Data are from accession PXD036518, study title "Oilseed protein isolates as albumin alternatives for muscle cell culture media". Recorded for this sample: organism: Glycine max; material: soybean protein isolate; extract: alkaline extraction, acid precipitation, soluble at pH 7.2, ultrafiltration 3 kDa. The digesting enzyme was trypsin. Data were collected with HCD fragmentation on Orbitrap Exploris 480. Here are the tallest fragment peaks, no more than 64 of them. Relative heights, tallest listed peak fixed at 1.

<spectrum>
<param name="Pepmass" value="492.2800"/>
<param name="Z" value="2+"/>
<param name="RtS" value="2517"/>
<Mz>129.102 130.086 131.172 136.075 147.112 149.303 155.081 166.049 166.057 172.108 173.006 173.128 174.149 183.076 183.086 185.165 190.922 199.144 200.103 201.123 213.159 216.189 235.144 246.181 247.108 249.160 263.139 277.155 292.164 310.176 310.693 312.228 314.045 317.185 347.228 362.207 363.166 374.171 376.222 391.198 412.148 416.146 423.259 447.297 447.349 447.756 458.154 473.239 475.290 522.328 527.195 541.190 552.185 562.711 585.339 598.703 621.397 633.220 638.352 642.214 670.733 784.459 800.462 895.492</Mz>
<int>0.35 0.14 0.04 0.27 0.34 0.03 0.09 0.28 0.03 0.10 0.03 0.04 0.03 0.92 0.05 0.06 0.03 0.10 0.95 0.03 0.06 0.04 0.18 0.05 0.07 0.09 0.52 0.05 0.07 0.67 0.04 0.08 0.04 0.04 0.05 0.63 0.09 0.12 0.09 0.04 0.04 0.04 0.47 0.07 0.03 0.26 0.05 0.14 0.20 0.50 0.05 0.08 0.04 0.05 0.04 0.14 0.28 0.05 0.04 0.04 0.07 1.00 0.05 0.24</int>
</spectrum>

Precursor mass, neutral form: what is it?
982.545 Da, obtained as 2 × (m/z − 1.00728).

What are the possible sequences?
AQYVVLYK
Probability: 99%

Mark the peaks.
784.459 is y6; 200.103 is b2; 183.076 is b2-NH3; 310.176 is y2; 362.207 is internal-YVV; 263.139 is internal-YV; 522.328 is y4; 423.259 is y3; 129.102 is y1-H2O; 147.112 is y1; 621.397 is y5; 136.075 is imm. Y; 895.492 is y7-NH3; 475.290 is internal-YVVL; 235.144 is internal-YV-CO; 130.086 is y1-NH3; 199.144 is internal-VV; 172.108 is a2; 363.166 is b3; 249.160 is internal-LY-CO; 376.222 is internal-VLY; 312.228 is internal-VVL; 292.164 is y2-H2O; 213.159 is internal-VL; 185.165 is internal-VL-CO; 277.155 is internal-LY; 391.198 is internal-QYV

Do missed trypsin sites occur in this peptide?
No missed cleavages.

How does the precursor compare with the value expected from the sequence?
The calculated m/z comes out at 492.2817, for an error of -3.4 ppm.

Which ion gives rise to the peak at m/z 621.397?
For m/z 621.397, the assignment is y5: the last 5 residues (VVLYK), charge 1+.